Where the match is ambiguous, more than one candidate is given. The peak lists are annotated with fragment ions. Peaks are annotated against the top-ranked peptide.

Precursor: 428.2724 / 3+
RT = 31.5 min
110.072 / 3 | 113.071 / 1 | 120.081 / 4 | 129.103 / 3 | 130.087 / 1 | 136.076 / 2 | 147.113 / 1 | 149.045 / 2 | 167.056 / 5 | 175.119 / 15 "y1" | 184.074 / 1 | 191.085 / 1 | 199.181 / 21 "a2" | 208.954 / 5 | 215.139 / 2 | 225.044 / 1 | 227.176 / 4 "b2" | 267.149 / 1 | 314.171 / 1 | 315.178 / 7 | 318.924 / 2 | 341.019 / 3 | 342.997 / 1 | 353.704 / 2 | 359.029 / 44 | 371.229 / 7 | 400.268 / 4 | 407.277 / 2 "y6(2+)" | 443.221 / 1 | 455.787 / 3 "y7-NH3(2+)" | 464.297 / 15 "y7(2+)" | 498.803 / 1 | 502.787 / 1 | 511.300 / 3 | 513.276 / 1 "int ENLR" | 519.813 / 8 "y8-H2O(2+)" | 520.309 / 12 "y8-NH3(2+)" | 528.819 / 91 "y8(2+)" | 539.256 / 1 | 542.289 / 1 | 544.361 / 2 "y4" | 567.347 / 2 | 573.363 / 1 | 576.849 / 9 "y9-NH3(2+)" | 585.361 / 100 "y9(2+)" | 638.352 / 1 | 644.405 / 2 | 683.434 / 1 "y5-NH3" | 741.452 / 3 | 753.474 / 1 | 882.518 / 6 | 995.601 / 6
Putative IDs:
1) ILENLRLQKR [99%]
Modified residues: none | Elemental formula: C56H103N19O15 | Share of listed intensity explained: 67% | Cleavages seen: 6 of 9 | Measured neutral mass: 1281.795 Da | Residues whose order the peaks leave open: L5-R6, L7-K9

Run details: The biological source of the sample is Homo sapiens. Digestion of the proteins employed trypsin. The fragments were produced by HCD.